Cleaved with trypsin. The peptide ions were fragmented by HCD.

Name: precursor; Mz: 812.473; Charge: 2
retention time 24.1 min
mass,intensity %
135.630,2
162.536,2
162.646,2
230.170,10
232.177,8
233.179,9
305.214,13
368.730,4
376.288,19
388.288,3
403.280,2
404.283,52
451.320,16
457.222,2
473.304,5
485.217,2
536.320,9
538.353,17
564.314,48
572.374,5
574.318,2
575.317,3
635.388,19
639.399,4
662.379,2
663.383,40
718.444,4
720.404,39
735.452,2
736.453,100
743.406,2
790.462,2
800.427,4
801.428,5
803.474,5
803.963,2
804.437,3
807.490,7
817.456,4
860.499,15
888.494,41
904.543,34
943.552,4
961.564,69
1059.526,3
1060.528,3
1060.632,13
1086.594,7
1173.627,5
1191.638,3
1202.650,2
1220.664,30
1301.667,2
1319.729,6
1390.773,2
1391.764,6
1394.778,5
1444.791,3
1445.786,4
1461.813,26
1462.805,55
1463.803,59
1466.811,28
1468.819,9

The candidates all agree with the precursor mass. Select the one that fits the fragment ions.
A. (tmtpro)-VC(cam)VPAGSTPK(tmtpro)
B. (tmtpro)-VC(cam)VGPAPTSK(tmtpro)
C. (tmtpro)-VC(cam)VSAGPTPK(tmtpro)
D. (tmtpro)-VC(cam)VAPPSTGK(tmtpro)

B: (tmtpro)-VC(cam)VGPAPTSK(tmtpro). For the b and y ions, the match counts are 10 for A, 17 for B, 8 for C and 8 for D.

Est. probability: 0.99
Annotated peaks: 305.214 cleaved tag, 376.288 a1, 404.283 b1, 451.320 y1, 536.320 a2, 538.353 y2, 564.314 b2, 635.388 a3, 639.399 y3, 663.383 b3, 718.444 y4-H2O, 720.404 b4, 736.453 y4, 790.462 y5-NH3, 803.474 precursor-H2O²⁺, 803.963 precursor-NH3²⁺, 807.490 y5, 817.456 b5, 860.499 a6, 888.494 b6, 904.543 y6, 943.552 y7-H2O, 961.564 y7, 1060.632 y8, 1086.594 b8, 1173.627 b9, 1202.650 y9-H2O, 1220.664 y9